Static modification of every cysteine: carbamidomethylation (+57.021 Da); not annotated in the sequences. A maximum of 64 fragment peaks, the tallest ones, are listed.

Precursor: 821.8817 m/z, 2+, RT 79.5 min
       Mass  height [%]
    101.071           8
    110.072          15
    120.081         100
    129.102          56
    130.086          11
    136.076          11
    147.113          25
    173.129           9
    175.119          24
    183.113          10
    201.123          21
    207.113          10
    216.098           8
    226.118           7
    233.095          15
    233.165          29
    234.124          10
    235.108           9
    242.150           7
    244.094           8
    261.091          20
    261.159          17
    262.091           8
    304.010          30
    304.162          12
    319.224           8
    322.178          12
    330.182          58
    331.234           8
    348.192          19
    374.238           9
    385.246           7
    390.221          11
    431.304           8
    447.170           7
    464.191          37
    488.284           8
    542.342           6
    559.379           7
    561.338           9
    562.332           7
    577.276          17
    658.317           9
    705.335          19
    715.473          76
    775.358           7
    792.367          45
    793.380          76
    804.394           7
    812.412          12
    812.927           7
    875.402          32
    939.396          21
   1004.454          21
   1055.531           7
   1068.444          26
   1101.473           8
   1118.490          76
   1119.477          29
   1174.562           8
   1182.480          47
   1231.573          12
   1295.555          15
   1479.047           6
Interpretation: ISFINEM(ox)SQICER
ID confidence: very high
Alternatives: none
Modified residues: oxidation on M7 | Intensity explained: 47% | Cleavages seen: 11 of 12 | Neutral mass: 1641.749 Da | Order taken from the database: I1-S2
Peak identities: immonium Q 101.071; immonium F 120.081; a2 173.129; y1 175.119; b2-H2O 183.113; b2 201.123; y2 304.162; b3-H2O 330.182; b3 348.192; y3-NH3 447.170; y3 464.191; y4 577.276; y5 705.335; y6 792.367; y7-CH4SO 875.402; y7 939.396; y8 1068.444; y9-CH4SO 1118.490; y9 1182.480; y10-CH4SO 1231.573

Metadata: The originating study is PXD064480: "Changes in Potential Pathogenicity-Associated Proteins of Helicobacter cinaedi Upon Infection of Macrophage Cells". Sample source (organism): Helicobacter cinaedi CCUG 18818 = ATCC BAA-847. Proteins were cut into peptides with trypsin. Mass spectrometer: Q Exactive HF.